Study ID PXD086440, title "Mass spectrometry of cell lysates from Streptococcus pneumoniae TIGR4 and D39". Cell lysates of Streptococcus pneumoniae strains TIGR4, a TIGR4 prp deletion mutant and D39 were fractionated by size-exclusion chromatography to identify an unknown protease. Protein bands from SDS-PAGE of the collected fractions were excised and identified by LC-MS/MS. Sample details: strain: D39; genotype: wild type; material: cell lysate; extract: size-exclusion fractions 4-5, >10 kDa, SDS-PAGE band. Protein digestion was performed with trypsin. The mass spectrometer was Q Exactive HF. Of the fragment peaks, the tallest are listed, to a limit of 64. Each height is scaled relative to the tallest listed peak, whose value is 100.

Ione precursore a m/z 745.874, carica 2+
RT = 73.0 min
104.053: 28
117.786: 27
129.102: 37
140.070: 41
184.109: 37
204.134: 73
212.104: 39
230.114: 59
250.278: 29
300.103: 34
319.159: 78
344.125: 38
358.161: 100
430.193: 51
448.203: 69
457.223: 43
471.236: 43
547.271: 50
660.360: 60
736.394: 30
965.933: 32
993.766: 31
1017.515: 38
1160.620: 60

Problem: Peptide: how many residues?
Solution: 13 residues in total.

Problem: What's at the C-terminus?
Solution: Residue: lysine (K).

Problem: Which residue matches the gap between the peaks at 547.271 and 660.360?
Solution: Observed 113.089, residue mass 113.084, matched to leucine or isoleucine (L/I).

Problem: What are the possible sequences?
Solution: QTMIDEILVEDGK, very strong, 99%

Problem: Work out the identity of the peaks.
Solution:
104.053,imm(M)
129.102,y1-H2O
204.134,y2
212.104,b2-H2O
230.114,b2
319.159,y3
344.125,b3-NH3
358.161,internal IDE
430.193,y4-H2O
448.203,y4
547.271,y5
660.360,y6
1017.515,y9

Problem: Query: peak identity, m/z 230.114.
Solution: The ion b2 accounts for m/z 230.114: the first 2 residues (QT), charge 1+.